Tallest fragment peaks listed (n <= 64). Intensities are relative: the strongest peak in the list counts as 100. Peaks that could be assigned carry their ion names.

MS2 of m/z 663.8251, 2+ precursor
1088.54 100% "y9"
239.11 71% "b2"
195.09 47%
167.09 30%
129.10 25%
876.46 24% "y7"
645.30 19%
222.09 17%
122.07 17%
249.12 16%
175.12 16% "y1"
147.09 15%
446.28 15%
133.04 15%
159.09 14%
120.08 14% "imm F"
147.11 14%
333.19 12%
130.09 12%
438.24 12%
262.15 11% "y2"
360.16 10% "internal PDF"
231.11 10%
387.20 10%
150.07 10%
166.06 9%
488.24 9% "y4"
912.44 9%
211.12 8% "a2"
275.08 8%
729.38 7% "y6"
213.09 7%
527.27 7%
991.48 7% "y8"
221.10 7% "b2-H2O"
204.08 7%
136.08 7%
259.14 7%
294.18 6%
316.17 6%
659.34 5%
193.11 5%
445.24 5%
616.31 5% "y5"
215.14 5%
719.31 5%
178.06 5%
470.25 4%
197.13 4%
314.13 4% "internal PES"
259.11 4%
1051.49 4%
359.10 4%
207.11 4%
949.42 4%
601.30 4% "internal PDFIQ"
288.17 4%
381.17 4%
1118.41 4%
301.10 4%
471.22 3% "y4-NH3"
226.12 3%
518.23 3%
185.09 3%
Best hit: THPDFIQPESR (very high)
Calculated mass: 1325.6364 Da
Error: -0.6 ppm
Intensity explained: 39%
Bond coverage: 8 of 10
Observed mass: 1325.636 Da
Peptide ends: one end was not made by the enzyme

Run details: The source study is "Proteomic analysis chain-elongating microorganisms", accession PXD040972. Recorded for this sample: organism: Clostridium kluyveri-dominated enrichment culture; material: cell pellet; medium: mineral medium. Proteins were proteolysed with trypsin. Measured on Q Exactive (HCD).